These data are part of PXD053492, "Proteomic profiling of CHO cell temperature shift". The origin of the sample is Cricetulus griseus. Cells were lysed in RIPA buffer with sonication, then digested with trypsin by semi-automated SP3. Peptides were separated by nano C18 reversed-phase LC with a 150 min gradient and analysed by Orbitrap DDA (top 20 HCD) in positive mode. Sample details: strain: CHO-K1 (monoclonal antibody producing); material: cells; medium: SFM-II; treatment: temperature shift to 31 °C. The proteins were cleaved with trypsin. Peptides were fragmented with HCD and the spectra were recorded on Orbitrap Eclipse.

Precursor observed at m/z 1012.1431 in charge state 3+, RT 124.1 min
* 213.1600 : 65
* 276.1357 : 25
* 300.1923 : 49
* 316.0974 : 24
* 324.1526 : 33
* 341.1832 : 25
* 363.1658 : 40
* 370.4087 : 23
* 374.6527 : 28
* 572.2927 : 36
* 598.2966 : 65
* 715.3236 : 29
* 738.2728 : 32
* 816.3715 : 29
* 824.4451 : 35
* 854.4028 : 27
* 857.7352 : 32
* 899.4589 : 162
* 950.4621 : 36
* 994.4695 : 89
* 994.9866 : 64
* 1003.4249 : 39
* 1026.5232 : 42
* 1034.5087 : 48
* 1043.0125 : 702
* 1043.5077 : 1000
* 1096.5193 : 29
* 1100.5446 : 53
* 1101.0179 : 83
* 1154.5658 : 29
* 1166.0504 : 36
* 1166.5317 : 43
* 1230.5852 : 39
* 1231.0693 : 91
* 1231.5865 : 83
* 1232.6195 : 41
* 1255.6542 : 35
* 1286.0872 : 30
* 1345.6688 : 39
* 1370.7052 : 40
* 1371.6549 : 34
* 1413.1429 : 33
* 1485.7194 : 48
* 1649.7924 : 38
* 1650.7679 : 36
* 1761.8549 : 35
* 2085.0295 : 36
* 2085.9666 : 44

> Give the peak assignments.
y4 598.2966, y8 1026.5232, y10 +TK 1255.6542, y11 +D 1370.7052, y12 +D 1485.7194, y14 +YI 1761.8549, y16^2+ +PE 994.4695, y17 +P 2085.0295, y17^2+ 1043.0125, y18^2+ +D 1100.5446, y19^2+ +M 1166.0504, y20^2+ +E 1230.5852, b2 +VI 213.1600, b3 +S 300.1923, y17-17^2+ 1034.5087, y21-17^2+ 1286.0872, int. SFQ 363.1658, y17^2+ M+1 1043.5077

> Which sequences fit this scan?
{"VISFQEMDPPEYIDDTKSDIIFFER": "near certain, 99%"}

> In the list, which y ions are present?
y4, y8, y10, y11, y12, y14, y16, y17, y18, y19 and y20.

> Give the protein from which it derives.
Interleukin-18 (Il18, G3H2H9), residues 118 to 142.

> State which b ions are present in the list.
b2 and b3.

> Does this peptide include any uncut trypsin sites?
1 left uncut: after K17.